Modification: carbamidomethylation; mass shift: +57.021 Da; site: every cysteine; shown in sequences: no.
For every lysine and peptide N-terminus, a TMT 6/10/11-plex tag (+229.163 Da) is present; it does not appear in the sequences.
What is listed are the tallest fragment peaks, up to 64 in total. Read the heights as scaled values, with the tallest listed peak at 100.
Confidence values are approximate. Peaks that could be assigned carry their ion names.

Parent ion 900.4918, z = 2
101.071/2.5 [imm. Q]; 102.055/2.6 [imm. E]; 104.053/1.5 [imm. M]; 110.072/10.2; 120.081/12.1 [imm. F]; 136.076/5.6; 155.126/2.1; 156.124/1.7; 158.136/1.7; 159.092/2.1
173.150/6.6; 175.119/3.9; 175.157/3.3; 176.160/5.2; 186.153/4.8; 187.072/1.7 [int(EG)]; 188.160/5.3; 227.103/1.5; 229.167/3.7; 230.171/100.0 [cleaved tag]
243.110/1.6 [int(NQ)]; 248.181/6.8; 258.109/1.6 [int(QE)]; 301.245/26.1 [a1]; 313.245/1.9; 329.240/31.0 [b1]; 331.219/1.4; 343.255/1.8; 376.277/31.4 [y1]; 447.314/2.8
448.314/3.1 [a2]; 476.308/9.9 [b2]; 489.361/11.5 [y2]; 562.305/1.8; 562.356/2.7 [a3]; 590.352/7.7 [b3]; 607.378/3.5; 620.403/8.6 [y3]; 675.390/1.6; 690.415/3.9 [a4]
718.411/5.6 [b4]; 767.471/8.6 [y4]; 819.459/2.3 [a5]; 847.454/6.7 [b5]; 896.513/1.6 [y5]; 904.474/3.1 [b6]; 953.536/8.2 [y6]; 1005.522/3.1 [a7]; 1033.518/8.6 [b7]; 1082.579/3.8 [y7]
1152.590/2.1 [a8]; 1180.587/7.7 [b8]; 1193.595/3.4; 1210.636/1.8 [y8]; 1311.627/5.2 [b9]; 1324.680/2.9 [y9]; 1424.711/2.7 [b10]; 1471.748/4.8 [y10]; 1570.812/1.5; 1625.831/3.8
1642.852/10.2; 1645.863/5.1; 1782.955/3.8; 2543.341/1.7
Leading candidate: VFNQEGEFMLK 99%
Monoisotopic mass: 1798.9693 Da
Intensity explained: 76%
Source protein: Tripartite motif-containing protein 2 (TRIM2, Q9C040)
Protein positions: 648-658
Organism: Homo sapiens

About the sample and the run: The biological source of the sample is Homo sapiens. Conditions of this sample: strain: iPSC line with NKX2-1 GFP and SFTPC tdTomato reporters; material: iPSC-derived alveolar epithelial type 2 cells; genotype: doxycycline-inducible KRAS G12D in AAVS1; extract: whole proteome; tmt mix: doxycycline vs vehicle. The digesting enzyme was trypsin. Note that the instrument was Q Exactive HF-X. The software merged each recognised isotope cluster into one peak at charge 1.